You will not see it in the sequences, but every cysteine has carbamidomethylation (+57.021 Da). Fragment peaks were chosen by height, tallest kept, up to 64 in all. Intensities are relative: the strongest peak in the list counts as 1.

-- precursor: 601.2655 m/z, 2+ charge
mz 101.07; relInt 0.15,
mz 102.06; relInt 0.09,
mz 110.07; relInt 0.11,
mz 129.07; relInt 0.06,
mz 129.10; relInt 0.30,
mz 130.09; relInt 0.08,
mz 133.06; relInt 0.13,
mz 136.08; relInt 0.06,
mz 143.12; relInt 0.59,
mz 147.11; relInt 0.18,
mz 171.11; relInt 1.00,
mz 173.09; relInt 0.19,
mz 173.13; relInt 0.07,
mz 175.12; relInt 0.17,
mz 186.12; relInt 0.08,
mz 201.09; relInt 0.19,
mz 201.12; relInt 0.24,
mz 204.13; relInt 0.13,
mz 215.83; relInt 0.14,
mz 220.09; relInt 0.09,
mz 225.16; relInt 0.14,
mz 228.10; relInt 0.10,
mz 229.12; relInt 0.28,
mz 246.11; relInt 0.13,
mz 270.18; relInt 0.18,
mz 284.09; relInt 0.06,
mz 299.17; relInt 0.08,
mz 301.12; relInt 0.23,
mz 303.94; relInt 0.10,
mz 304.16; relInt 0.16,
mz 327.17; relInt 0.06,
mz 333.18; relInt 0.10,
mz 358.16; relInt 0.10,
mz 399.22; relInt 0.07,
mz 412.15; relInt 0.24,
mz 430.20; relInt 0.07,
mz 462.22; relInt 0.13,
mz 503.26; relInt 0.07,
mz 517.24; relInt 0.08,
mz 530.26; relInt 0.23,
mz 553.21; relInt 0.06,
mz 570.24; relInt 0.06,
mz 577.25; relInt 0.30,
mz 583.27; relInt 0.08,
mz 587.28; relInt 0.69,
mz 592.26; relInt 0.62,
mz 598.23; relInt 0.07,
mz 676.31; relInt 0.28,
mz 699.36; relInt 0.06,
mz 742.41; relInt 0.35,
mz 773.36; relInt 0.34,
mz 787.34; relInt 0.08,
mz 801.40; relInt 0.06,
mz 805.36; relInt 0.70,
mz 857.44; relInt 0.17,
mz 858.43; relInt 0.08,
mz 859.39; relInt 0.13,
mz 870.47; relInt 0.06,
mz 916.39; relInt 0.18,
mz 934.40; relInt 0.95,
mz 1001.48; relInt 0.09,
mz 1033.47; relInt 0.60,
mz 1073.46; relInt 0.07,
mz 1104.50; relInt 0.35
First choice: QN(+0.98)GQWGPEER
Confidence: 99%
Calculated monoisotopic mass: 1200.5160 Da; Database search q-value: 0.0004; Protein's organism: Mus musculus; Residues the ladder does not order: N2-G3, P7-E8
Labelled peaks:
mz 101.07; relInt 0.15; id a(1),
mz 102.06; relInt 0.09; id E immonium,
mz 110.07; relInt 0.11; id ?,
mz 129.07; relInt 0.06; id ?,
mz 129.10; relInt 0.30; id ?,
mz 130.09; relInt 0.08; id ?,
mz 133.06; relInt 0.13; id ?,
mz 136.08; relInt 0.06; id ?,
mz 143.12; relInt 0.59; id ?,
mz 147.11; relInt 0.18; id ?,
mz 171.11; relInt 1.00; id ?,
mz 173.09; relInt 0.19; id ?,
mz 173.13; relInt 0.07; id ?,
mz 175.12; relInt 0.17; id y(1),
mz 186.12; relInt 0.08; id ?,
mz 201.09; relInt 0.19; id ?,
mz 201.12; relInt 0.24; id ?,
mz 204.13; relInt 0.13; id ?,
mz 215.83; relInt 0.14; id ?,
mz 220.09; relInt 0.09; id ?,
mz 225.16; relInt 0.14; id ?,
mz 228.10; relInt 0.10; id ?,
mz 229.12; relInt 0.28; id ?,
mz 246.11; relInt 0.13; id ?,
mz 270.18; relInt 0.18; id ?,
mz 284.09; relInt 0.06; id b(3)-NH3,
mz 299.17; relInt 0.08; id ?,
mz 301.12; relInt 0.23; id b(3),
mz 303.94; relInt 0.10; id ?,
mz 304.16; relInt 0.16; id y(2),
mz 327.17; relInt 0.06; id ?,
mz 333.18; relInt 0.10; id ?,
mz 358.16; relInt 0.10; id ?,
mz 399.22; relInt 0.07; id ?,
mz 412.15; relInt 0.24; id b(4)-NH3,
mz 430.20; relInt 0.07; id ?,
mz 462.22; relInt 0.13; id ?,
mz 503.26; relInt 0.07; id ?,
mz 517.24; relInt 0.08; id ?,
mz 530.26; relInt 0.23; id y(4),
mz 553.21; relInt 0.06; id ?,
mz 570.24; relInt 0.06; id ?,
mz 577.25; relInt 0.30; id ?,
mz 583.27; relInt 0.08; id ?,
mz 587.28; relInt 0.69; id y(5),
mz 592.26; relInt 0.62; id p-H2O++,
mz 598.23; relInt 0.07; id b(5)-NH3,
mz 676.31; relInt 0.28; id ?,
mz 699.36; relInt 0.06; id ?,
mz 742.41; relInt 0.35; id ?,
mz 773.36; relInt 0.34; id y(6),
mz 787.34; relInt 0.08; id ?,
mz 801.40; relInt 0.06; id ?,
mz 805.36; relInt 0.70; id ?,
mz 857.44; relInt 0.17; id ?,
mz 858.43; relInt 0.08; id ?,
mz 859.39; relInt 0.13; id ?,
mz 870.47; relInt 0.06; id ?,
mz 916.39; relInt 0.18; id ?,
mz 934.40; relInt 0.95; id ?,
mz 1001.48; relInt 0.09; id ?,
mz 1033.47; relInt 0.60; id ?,
mz 1073.46; relInt 0.07; id y(9),
mz 1104.50; relInt 0.35; id ?

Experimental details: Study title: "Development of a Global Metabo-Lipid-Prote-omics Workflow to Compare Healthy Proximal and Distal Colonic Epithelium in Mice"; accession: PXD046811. The biological source of the sample is Mus musculus. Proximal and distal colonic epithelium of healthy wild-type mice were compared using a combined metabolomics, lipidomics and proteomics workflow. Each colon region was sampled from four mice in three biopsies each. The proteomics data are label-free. Conditions of this sample: genotype: wild type; health: healthy. Digestion enzyme: trypsin. Acquisition details: instrument Q Exactive HF-X, fragmentation HCD.